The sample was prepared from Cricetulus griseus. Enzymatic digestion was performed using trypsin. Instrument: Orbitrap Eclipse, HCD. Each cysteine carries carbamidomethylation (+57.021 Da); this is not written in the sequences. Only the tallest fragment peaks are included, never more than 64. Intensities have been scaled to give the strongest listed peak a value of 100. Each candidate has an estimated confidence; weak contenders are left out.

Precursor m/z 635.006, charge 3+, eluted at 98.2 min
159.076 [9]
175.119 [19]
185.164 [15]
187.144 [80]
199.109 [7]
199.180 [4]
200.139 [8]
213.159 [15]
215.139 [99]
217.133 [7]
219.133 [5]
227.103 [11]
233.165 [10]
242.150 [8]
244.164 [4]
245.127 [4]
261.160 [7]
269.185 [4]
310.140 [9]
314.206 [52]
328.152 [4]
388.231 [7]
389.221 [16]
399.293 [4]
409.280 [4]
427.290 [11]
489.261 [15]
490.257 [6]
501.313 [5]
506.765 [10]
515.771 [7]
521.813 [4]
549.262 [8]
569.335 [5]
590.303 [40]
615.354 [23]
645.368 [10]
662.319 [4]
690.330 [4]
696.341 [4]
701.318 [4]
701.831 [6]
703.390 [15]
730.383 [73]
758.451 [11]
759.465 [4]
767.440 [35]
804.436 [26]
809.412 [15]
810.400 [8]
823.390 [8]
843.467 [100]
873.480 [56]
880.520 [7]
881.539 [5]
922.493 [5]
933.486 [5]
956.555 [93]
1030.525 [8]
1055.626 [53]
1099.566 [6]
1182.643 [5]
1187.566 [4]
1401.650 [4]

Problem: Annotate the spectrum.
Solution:
m/z 175.119: y1 +R
m/z 489.261: y3 +WQ
m/z 245.127: y3^2
m/z 590.303: y4 +T
m/z 703.390: y5 +I
m/z 804.436: y6 +T
m/z 933.486: y7 +E
m/z 1030.525: y8 +P
m/z 515.771: y8^2
m/z 645.368: b5
m/z 758.451: b6 +I
m/z 873.480: b7 +D
m/z 1099.566: b9 +PE
m/z 506.765: y8-H2O^2
m/z 310.140: int(PET-H2O)
m/z 328.152: int(PET)

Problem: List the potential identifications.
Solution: FVRLEIDPETITWQR - high

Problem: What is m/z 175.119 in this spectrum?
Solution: Ion y1 is the peak at m/z 175.119: the last residue (R), charge 1+.

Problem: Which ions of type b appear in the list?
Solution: b5, b6, b7 and b9.

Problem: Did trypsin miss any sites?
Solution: 1, located after R3.